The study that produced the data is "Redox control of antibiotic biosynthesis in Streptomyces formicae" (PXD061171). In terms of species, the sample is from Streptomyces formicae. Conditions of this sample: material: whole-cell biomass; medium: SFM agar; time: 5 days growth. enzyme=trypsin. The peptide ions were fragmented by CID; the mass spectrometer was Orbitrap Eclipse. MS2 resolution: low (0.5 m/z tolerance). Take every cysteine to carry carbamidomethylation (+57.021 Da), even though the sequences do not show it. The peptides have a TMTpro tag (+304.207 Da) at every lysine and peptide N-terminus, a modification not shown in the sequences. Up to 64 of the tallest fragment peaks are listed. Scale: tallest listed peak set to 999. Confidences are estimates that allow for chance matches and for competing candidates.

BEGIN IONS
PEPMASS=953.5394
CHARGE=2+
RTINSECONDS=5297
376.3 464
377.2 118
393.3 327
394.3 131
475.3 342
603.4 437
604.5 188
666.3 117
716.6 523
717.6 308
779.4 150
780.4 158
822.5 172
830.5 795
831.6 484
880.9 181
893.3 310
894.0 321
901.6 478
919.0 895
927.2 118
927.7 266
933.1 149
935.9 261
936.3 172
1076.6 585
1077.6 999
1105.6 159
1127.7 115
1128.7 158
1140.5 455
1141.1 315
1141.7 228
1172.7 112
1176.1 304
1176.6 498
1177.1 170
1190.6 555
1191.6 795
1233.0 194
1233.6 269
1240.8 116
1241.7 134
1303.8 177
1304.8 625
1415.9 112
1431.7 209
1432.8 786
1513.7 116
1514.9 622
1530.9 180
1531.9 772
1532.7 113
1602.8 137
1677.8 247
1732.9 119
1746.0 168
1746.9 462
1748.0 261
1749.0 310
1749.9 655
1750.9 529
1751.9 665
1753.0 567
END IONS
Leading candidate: AVQINPSILSADFAR
Match probability: 0.99
Alternatives: none found
Chemical formula: C79[13C]7H141N21[15N]2O25
Calculated mass: 1905.0645 Da
Precursor error: -0.1 ppm
Protein match: Ribulose-phosphate 3-epimerase (rpe, A0A291Q467)
Position in protein: 2-16
Taxon: Streptomyces formicae
Observed mass: 1905.064 Da
Ions assigned:
830.5: b5
1076.6: y10
1190.6: y11
716.6: b4 or y13++
831.6: b5 isotope
376.3: b1
603.4: b3
475.3: b2
393.3: y3
927.7: b6
1431.7: y13
604.5: b3 isotope
1530.9: y14
1303.8: y12
779.4: y7
377.2: b1 isotope
666.3: y6
1240.8: b9
1127.7: b8
1172.7: y11-H2O